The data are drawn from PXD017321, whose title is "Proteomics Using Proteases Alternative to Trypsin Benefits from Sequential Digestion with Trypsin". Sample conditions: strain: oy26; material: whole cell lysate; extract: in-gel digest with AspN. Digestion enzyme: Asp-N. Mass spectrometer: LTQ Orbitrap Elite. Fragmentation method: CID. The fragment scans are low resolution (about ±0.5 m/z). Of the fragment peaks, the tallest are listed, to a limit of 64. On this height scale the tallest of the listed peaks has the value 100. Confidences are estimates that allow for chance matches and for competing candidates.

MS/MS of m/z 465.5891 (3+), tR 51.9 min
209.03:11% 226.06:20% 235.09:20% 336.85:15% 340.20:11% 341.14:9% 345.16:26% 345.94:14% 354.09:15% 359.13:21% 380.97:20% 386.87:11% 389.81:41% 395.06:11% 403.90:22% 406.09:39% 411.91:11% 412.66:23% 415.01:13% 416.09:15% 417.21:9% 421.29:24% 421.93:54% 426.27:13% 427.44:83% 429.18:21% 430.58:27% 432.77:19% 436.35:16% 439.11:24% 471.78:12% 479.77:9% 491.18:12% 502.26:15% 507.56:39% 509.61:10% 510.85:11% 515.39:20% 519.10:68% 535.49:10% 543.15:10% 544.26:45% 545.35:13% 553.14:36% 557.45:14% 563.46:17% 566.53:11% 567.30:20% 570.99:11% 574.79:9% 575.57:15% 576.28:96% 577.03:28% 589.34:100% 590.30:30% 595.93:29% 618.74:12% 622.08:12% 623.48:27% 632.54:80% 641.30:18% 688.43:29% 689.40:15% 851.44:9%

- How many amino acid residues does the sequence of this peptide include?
  Peptide length = 12 residues.

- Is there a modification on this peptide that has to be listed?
  No.

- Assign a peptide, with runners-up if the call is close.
  DKDGKYVSKELI [0.99]

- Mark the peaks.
  y4: 502.26
y5: 589.34
y6: 688.43
y7: 851.44
y7^2+: 426.27
y9^2+: 519.10
y11^3+: 427.44
b3: 359.13
b4: 416.09
b5: 544.26
b6^2+: 354.09
b7^2+: 403.90
b11^2+: 632.54
b11^3+: 421.93
b2-H2O: 226.06
y10^2+ or b10^2+: 576.28
b5 iso1: 545.35
y5 iso1: 590.30
y6 iso1: 689.40

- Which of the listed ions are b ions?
  b3, b4, b5, b6, b7 and b11.

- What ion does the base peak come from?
  m/z 589.34 = y5; the last 5 residues (SKELI), charge 1+.

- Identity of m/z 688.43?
  The peak at m/z 688.43 belongs to y6, i.e. the last 6 residues (VSKELI), charge 1+.

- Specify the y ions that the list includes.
  y4, y5, y6, y7, y9 and y11.